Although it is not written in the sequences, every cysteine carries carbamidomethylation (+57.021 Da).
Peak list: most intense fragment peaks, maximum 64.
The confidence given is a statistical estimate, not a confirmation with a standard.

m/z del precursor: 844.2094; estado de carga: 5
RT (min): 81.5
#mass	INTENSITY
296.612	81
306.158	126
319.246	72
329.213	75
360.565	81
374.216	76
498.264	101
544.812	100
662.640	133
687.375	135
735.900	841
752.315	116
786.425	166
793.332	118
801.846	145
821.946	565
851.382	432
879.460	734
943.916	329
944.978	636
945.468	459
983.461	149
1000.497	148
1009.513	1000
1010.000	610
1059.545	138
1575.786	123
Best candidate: NHEEEMKEFSNQVVGQVNVEMDATPGIDLTRVLAEMR as its M+1 isotope
Confidence in the match: 90%
Competing matches: none found
Modified residues: none; Source protein: Keratin, type I cytoskeletal 13 (KRT13, P13646); Organism: Homo sapiens; Stretches of unproven order: N1-Q12, G15-Q16, N18-V19, G26-D28, L29-E35, M36-R37
Fragment matches: 1009.51 is y18++; 735.90 is y13++; 879.46 is y16++; 944.98 is y17++; 821.95 is y15++; 851.38 is b14++; 943.92 is b16++; 786.43 is y14++; 1000.50 is y18-H2O++; 801.85 is b13++; 687.38 is y12++; 662.64 is b17+++; 306.16 is y2+; 793.33 is b13-NH3++; 752.32 is b12++; 544.81 is y9++

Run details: The sample was sourced from Homo sapiens. Conditions of this sample: material: urine; method: MStern blot, Q Exactive, 75 min gradient, DDA. The peptides come from proteins digested with trypsin. Acquired with HCD fragmentation.